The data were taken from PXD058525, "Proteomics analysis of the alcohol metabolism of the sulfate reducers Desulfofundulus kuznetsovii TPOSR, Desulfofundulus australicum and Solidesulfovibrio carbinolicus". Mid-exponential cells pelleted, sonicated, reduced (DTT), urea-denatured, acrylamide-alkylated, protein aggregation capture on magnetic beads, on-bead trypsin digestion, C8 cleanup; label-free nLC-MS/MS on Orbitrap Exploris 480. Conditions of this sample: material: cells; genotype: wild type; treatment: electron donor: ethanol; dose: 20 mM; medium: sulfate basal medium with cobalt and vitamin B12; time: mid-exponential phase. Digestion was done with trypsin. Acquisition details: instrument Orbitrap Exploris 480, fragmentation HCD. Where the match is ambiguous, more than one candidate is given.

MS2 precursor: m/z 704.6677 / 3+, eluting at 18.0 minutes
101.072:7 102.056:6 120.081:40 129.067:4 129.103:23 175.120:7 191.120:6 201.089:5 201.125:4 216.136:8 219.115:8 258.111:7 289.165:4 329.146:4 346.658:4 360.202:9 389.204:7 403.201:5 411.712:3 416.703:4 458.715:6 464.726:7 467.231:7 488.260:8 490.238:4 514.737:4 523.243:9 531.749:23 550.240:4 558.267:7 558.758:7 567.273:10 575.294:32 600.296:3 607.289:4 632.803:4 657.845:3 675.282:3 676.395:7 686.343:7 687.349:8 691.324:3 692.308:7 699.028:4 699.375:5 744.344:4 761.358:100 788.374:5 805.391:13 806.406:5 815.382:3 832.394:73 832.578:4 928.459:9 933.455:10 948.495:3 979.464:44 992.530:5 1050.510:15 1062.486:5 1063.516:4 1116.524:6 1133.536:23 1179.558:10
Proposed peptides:
1) SKTM[+15.9949]NNLQEAFAGESQANR 99%
Mods: oxidation on M4 | Explained intensity: 81% | Backbone bonds with an ion: 13 of 18 | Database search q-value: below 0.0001 | Source protein: Rubrerythrin (C3Y92_09105, A0A4P6HKD0) | Neutral mass: 2110.981 Da | Residues the ladder does not order: S1-K2, T3-N6, G13-E14
Peak identities:
101.072 7 imm. Q
102.056 6 imm. E
120.081 40 imm. F
129.067 4 int AG
129.103 23 ?
175.120 7 y1
191.120 6 int AF-CO
201.089 5 int EA
201.125 4 ?
216.136 8 b2
219.115 8 int AF
258.111 7 int QE
289.165 4 y2
329.146 4 int QEA
346.658 4 b6^2
360.202 9 y3
389.204 7 ?
403.201 5 b7^2
411.712 3 ?
416.703 4 y8^2
458.715 6 b8-NH3^2
464.726 7 ?
467.231 7 b8^2
488.260 8 y4
490.238 4 y9^2
514.737 4 ?
523.243 9 b9-NH3^2
531.749 23 b9^2
550.240 4 ?
558.267 7 y5-NH3
558.758 7 b10-NH3^2
567.273 10 b10^2
575.294 32 y5
600.296 3 ?
607.289 4 ?
632.803 4 ?
657.845 3 ?
675.282 3 b6-NH3
676.395 7 ?
686.343 7 ?
687.349 8 ?
691.324 3 ?
692.308 7 b6
699.028 4 ?
699.375 5 ?
744.344 4 y7-NH3
761.358 100 y7
788.374 5 b7-NH3
805.391 13 b7
806.406 5 ?
815.382 3 y8-NH3
832.394 73 y8
832.578 4 ?
928.459 9 ?
933.455 10 b8
948.495 3 ?
979.464 44 y9
992.530 5 ?
1050.510 15 y10
1062.486 5 b9
1063.516 4 ?
1116.524 6 b10-NH3
1133.536 23 b10
1179.558 10 y11